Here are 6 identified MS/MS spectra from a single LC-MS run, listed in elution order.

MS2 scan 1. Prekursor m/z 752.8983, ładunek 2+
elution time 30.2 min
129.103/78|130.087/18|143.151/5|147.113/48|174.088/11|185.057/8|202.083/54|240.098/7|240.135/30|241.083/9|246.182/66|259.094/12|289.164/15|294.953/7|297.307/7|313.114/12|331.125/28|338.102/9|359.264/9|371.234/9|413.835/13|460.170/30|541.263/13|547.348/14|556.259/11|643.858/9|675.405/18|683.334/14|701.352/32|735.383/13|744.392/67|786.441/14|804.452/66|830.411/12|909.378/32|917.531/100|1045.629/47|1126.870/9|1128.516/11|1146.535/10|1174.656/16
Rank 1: NSEEKLEQSTIVK (firm)
Chemical formula: C63H109N17O25 | Source protein: Peptidyl-prolyl cis-trans isomerase FKBP4 (FKBP4, Q02790) | Species: Homo sapiens
Ions assigned:
m/z 147.11: y1
m/z 246.18: y2
m/z 359.26: y3
m/z 547.35: y5
m/z 675.41: y6
m/z 804.45: y7
m/z 917.53: y8
m/z 1045.63: y9
m/z 1174.66: y10
m/z 202.08: b2
m/z 331.13: b3
m/z 460.17: b4
m/z 701.35: b6
m/z 1146.54: b10
m/z 129.10: y1-H2O
m/z 130.09: y1-NH3
m/z 786.44: y7-H2O
m/z 643.86: y11-NH3²⁺
m/z 185.06: b2-NH3
m/z 313.11: b3-H2O
m/z 683.33: b6-H2O
m/z 1128.52: b10-H2O
m/z 174.09: a2
m/z 744.39: parent-NH3²⁺
m/z 241.08: internal EE-H2O
m/z 259.09: internal EE

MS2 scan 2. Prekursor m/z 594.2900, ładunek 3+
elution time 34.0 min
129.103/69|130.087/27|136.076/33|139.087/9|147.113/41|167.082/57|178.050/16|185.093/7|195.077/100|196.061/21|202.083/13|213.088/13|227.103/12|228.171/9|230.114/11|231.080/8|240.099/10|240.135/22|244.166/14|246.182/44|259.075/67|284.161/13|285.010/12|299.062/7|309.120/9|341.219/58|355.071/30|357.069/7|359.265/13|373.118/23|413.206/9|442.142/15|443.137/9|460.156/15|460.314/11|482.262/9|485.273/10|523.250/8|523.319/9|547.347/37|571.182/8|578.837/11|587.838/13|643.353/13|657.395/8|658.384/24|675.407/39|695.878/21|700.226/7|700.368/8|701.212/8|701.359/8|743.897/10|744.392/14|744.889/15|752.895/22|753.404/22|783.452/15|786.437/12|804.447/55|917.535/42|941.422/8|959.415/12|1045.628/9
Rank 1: EM(ox)NSEEKLEQSTIVK (good)
Chemical formula: C73H125N19O30S | Source protein: Peptidyl-prolyl cis-trans isomerase FKBP4 (FKBP4, Q02790) | Species: Homo sapiens
Ions assigned:
m/z 147.11: y1
m/z 246.18: y2
m/z 359.27: y3
m/z 460.31: y4
m/z 547.35: y5
m/z 675.41: y6
m/z 804.45: y7
m/z 917.54: y8
m/z 1045.63: y9
m/z 523.32: y9²⁺
m/z 587.84: y10²⁺
m/z 695.88: y12²⁺
m/z 752.90: y13²⁺
m/z 129.10: y1-H2O
m/z 130.09: y1-NH3
m/z 228.17: y2-H2O
m/z 657.40: y6-H2O
m/z 658.38: y6-NH3
m/z 786.44: y7-H2O
m/z 578.84: y10-H2O²⁺
m/z 643.35: y11-H2O²⁺
m/z 743.90: y13-H2O²⁺
m/z 744.39: y13-NH3²⁺
m/z 213.09: b2-CH4SO
m/z 259.08: b2-H2O
m/z 373.12: b3-H2O
m/z 460.16: b4-H2O
m/z 959.42: b8-H2O
m/z 202.08: internal NS
m/z 744.89: y13-NH3²⁺ isotope

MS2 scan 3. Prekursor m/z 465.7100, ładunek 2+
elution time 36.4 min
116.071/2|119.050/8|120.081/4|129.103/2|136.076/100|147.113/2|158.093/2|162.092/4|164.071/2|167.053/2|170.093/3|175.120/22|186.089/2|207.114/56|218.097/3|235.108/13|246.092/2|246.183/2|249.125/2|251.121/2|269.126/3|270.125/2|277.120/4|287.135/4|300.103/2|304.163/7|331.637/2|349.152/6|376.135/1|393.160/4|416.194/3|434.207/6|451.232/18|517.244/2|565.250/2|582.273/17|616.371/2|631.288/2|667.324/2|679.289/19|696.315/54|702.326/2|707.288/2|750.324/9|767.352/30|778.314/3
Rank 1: YANMFER (firm)
Chemical formula: C41H59N11O12S | Source protein: Peptidyl-prolyl cis-trans isomerase FKBP4 (FKBP4, Q02790) | Species: Homo sapiens
Ions assigned:
m/z 175.12: y1
m/z 304.16: y2
m/z 451.23: y3
m/z 582.27: y4
m/z 696.32: y5
m/z 767.35: y6
m/z 235.11: b2
m/z 349.15: b3
m/z 158.09: y1-NH3
m/z 287.14: y2-NH3
m/z 434.21: y3-NH3
m/z 565.25: y4-NH3
m/z 679.29: y5-NH3
m/z 750.32: y6-NH3
m/z 207.11: a2
m/z 186.09: internal AN
m/z 218.10: internal NM-CO
m/z 246.09: internal NM
m/z 249.13: internal FE-CO
m/z 277.12: internal FE
m/z 393.16: internal NMF
m/z 120.08: immonium F
m/z 136.08: immonium Y

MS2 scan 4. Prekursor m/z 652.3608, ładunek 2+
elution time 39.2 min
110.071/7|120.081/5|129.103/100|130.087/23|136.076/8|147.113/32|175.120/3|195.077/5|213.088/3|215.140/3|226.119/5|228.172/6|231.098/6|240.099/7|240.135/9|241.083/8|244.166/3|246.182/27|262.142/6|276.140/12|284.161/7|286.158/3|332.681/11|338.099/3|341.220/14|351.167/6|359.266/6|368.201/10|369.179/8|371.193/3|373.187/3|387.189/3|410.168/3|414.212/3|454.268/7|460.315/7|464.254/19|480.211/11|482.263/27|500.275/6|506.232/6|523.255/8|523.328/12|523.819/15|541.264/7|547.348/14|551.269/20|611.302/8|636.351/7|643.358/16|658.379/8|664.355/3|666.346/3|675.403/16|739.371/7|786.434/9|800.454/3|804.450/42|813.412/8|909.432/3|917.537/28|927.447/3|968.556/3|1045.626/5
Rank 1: EEKLEQSTIVK (firm)
Chemical formula: C56H98N14O21 | Source protein: Peptidyl-prolyl cis-trans isomerase FKBP4 (FKBP4, Q02790) | Species: Homo sapiens
Ions assigned:
m/z 147.11: y1
m/z 246.18: y2
m/z 359.27: y3
m/z 460.32: y4
m/z 547.35: y5
m/z 675.40: y6
m/z 804.45: y7
m/z 917.54: y8
m/z 1045.63: y9
m/z 387.19: b3
m/z 500.28: b4
m/z 129.10: y1-H2O
m/z 130.09: y1-NH3
m/z 228.17: y2-H2O
m/z 658.38: y6-NH3
m/z 786.43: y7-H2O
m/z 241.08: b2-H2O
m/z 369.18: b3-H2O
m/z 482.26: b4-H2O
m/z 611.30: b5-H2O
m/z 739.37: b6-H2O
m/z 927.45: b8-H2O
m/z 231.10: a2
m/z 643.36: parent-H2O²⁺
m/z 215.14: internal TI
m/z 371.19: internal LEQ

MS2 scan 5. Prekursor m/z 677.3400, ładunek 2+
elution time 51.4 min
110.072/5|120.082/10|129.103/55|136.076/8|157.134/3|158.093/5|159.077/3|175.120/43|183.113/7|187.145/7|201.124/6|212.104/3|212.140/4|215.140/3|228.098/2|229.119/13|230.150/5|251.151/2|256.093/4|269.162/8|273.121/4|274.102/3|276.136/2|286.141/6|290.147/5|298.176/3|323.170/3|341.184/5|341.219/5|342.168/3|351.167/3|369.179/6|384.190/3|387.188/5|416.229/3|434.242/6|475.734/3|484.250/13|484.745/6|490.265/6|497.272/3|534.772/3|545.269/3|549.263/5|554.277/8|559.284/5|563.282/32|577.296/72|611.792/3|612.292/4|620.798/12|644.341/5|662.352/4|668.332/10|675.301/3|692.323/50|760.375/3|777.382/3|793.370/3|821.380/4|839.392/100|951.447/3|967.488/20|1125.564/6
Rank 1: LDGTKFDSSLDR (firm)
Chemical formula: C57H92N16O22 | Source protein: Peptidyl-prolyl cis-trans isomerase FKBP4 (FKBP4, Q02790) | Species: Homo sapiens
Ions assigned:
m/z 175.12: y1
m/z 290.15: y2
m/z 490.27: y4
m/z 577.30: y5
m/z 692.32: y6
m/z 839.39: y7
m/z 967.49: y8
m/z 484.25: y8²⁺
m/z 534.77: y9²⁺
m/z 1125.56: y10
m/z 563.28: y10²⁺
m/z 620.80: y11²⁺
m/z 229.12: b2
m/z 286.14: b3
m/z 387.19: b4
m/z 662.35: b6
m/z 777.38: b7
m/z 951.45: b9
m/z 158.09: y1-NH3
m/z 273.12: y2-NH3
m/z 559.28: y5-H2O
m/z 675.30: y6-NH3
m/z 821.38: y7-H2O
m/z 475.73: y8-NH3²⁺
m/z 554.28: y10-H2O²⁺
m/z 611.79: y11-H2O²⁺
m/z 369.18: b4-H2O
m/z 497.27: b5-H2O
m/z 644.34: b6-H2O
m/z 323.17: b6-NH3²⁺
m/z 201.12: a2
m/z 668.33: parent-H2O²⁺
m/z 159.08: internal GT
m/z 212.14: internal TK-H2O
m/z 230.15: internal TK
m/z 256.09: internal DGT-H2O
m/z 274.10: internal DGT
m/z 434.24: internal GTKF
m/z 120.08: immonium F
m/z 612.29: y11-H2O²⁺ isotope

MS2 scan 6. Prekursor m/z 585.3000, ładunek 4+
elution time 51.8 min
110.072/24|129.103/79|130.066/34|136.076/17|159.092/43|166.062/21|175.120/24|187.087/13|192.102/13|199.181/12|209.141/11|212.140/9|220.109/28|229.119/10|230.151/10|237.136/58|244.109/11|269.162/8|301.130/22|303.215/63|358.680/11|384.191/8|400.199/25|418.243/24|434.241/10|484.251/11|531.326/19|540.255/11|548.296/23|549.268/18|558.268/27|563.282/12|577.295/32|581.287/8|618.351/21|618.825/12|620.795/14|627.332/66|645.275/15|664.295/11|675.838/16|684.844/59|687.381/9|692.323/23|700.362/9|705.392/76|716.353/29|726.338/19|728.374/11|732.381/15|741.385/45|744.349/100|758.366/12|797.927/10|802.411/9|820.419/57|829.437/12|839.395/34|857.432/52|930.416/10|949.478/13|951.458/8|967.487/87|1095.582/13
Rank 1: VHYTGWLLDGTKFDSSLDRK (firm)
Chemical formula: C106H160N28O32 | Source protein: Peptidyl-prolyl cis-trans isomerase FKBP4 (FKBP4, Q02790) | Species: Homo sapiens
Ions assigned:
m/z 303.22: y2
m/z 418.24: y3
m/z 531.33: y4
m/z 705.39: y6
m/z 820.42: y7
m/z 967.49: y8
m/z 484.25: y8²⁺
m/z 1095.58: y9
m/z 548.30: y9²⁺
m/z 627.33: y11²⁺
m/z 684.84: y12²⁺
m/z 741.39: y13²⁺
m/z 797.93: y14²⁺
m/z 237.14: b2
m/z 400.20: b3
m/z 558.27: b5
m/z 744.35: b6
m/z 857.43: b7
m/z 129.10: y1-H2O
m/z 687.38: y6-H2O
m/z 802.41: y7-H2O
m/z 949.48: y8-H2O
m/z 675.84: y12-H2O²⁺
m/z 732.38: y13-H2O²⁺
m/z 540.26: b5-H2O
m/z 726.34: b6-H2O
m/z 209.14: a2
m/z 716.35: a6
m/z 829.44: a7
m/z 212.14: internal TK-H2O
m/z 229.12: internal LD
m/z 230.15: internal TK
m/z 244.11: internal GW
m/z 301.13: internal HY
m/z 434.24: internal GTKF
m/z 110.07: immonium H
m/z 136.08: immonium Y
m/z 159.09: immonium W

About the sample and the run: Biological source: Homo sapiens. The method of fragmentation was HCD.